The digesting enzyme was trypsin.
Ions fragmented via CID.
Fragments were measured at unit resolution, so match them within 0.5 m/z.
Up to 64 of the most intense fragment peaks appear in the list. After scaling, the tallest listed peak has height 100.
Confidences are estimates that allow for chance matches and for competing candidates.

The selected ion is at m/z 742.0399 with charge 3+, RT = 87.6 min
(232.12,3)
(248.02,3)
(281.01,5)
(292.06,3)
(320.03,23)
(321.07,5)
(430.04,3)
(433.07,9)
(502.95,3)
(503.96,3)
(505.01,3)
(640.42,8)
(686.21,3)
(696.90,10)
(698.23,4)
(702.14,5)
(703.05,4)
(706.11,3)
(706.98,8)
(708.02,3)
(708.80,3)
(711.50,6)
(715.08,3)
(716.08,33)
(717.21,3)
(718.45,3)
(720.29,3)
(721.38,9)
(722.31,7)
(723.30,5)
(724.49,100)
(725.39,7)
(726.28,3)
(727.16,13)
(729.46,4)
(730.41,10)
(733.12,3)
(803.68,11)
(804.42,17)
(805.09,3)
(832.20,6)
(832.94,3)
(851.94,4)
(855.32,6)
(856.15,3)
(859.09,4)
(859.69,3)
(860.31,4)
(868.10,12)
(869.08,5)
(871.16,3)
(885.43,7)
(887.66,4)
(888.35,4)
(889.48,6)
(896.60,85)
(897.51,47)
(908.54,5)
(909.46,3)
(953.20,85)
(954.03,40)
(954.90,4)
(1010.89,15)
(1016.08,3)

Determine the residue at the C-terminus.
Arginine (R).

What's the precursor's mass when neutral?
Neutral mass = 3 × (m/z − 1.00728) = 2223.098 Da.

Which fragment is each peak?
* 640.42 = y11(2+)
* 696.90 = y12(2+) +I
* 803.68 = y14(2+) +DV
* 868.10 = y15(2+) +Q
* 896.60 = y16(2+) +G
* 953.20 = y17(2+) +L
* 1010.89 = y18(2+) +D
* 320.03 = b2 +(cam)-FD
* 433.07 = b3 +L
* 733.12 = b6 +GQD
* 832.20 = b7 +V
* 851.94 = b15(2+)
* 292.06 = a2

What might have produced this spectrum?
(cam)-FDLGQDVIDFTGHSLALYR
How sure: 85%
Close rivals: none

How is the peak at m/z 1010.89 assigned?
Assignment for m/z 1010.89: y18(2+), i.e. the last 18 residues (DLGQDVIDFTGHSLALYR), charge 2+.

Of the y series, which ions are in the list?
y11, y12, y14, y15, y16, y17 and y18.